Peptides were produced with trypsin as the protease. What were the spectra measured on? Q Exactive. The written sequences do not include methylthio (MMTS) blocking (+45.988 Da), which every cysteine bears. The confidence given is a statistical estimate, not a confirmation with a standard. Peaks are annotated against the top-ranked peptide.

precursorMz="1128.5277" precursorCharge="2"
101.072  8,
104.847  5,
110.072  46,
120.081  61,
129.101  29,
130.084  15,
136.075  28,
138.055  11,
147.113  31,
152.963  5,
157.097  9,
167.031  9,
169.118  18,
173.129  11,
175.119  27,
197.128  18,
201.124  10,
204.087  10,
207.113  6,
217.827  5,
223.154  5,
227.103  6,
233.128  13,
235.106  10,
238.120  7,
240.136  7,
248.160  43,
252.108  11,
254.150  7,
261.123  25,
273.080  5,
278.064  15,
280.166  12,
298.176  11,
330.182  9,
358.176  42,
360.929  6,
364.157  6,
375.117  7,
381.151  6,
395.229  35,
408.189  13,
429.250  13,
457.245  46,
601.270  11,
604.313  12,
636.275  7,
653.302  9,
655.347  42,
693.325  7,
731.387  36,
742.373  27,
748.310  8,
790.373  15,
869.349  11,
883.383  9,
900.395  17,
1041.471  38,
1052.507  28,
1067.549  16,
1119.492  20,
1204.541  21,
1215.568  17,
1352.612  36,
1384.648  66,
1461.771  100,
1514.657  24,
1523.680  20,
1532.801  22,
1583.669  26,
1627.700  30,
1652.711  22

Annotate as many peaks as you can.
ion	m/z
y(1)	147.113
y(2)	248.160
y(3)	395.229
y(5)	655.347
y(6)	742.373
y(8)	1052.507
y(9)	1215.568
y(10)	1352.612
y(12)	1523.680
y(13)	1652.711
y(14)++	900.395
b(3)	358.176
b(4)	457.245
b(5)	604.313
b(7)	790.373
b(9)	1041.471
b(10)	1204.541
b(12)	1514.657
y(1)-H2O	129.101
y(1)-NH3	130.084
b(13)-H2O	1583.669
a(3)	330.182
a(4)	429.250
internal-PY-CO	233.128
internal-NH	252.108
internal-PY	261.123
internal-PYF	408.189
Q immonium	101.072
H immonium	110.072
F immonium	120.081
Y immonium	136.075

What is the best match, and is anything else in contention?
(-17.03)-QFVVFEGNHYFYSPYFTK
ID confidence: firm

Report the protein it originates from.
Dolichyl-diphosphooligosaccharide--protein glycosyltransferase subunit 1 (A0A8V1AFT8), residues 237 to 254.

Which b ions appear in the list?
b3, b4, b5, b7, b9, b10 and b12.

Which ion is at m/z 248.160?
Ion y(2) is the peak at m/z 248.160: the last 2 residues (TK), charge 1+.